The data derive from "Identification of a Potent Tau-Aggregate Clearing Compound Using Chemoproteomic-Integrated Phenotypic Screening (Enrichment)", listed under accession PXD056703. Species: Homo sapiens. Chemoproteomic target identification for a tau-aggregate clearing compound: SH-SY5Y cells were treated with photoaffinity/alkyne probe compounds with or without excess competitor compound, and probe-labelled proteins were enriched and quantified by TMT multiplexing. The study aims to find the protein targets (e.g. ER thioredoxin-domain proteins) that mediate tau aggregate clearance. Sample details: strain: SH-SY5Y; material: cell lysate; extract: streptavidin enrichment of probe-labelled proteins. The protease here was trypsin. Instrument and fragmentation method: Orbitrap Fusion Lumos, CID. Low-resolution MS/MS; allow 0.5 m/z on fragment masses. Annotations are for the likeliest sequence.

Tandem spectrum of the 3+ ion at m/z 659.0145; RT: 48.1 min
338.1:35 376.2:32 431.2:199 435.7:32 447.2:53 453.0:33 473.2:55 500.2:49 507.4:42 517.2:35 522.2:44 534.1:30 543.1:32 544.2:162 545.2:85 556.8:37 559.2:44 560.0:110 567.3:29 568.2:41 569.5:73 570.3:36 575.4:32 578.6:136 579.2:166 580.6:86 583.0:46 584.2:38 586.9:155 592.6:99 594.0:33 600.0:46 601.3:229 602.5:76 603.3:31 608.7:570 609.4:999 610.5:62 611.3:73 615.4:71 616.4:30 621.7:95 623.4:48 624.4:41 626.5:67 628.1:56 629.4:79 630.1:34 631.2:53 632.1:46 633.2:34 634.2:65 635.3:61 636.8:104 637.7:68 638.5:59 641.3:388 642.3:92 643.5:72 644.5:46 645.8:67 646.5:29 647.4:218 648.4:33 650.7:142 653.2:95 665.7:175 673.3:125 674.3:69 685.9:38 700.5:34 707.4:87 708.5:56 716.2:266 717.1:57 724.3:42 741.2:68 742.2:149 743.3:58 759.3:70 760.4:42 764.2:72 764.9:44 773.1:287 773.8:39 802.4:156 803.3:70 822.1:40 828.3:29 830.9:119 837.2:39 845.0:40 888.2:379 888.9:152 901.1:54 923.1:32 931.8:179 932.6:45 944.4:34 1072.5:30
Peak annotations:
431.2 y3+ +QQR
544.2 y4+ +I
673.3 y5+ +E
802.4 y6+ +E
580.6 y7++ +K[TMT6plex]
608.7 y8++ +G
665.7 y9++ +I
830.9 y12++ +DNT
888.2 y13++ +D
592.6 y13+++
931.8 y14++ +S
621.7 y14+++
759.3 b7+
716.2 y10++ or b11++
773.1 y11++ or b12++
653.2 parent-H2O+++
674.3 y5+ isotope
760.4 b7+ isotope
803.3 y6+ isotope
Proposed peptide: LSDDNTIGK[TMT6plex]EEIQQR
Est. probability: 99%
Modified residues: a TMT 6/10/11-plex tag on K9
Formula: C79[13C]4H140N23[15N]O31
Calculated mass: 1974.0221 Da
Error: -0.2 ppm
Explained intensity: 34%
Bonds covered: 10 of 14
Taxon: Homo sapiens
Measured neutral mass: 1974.022 Da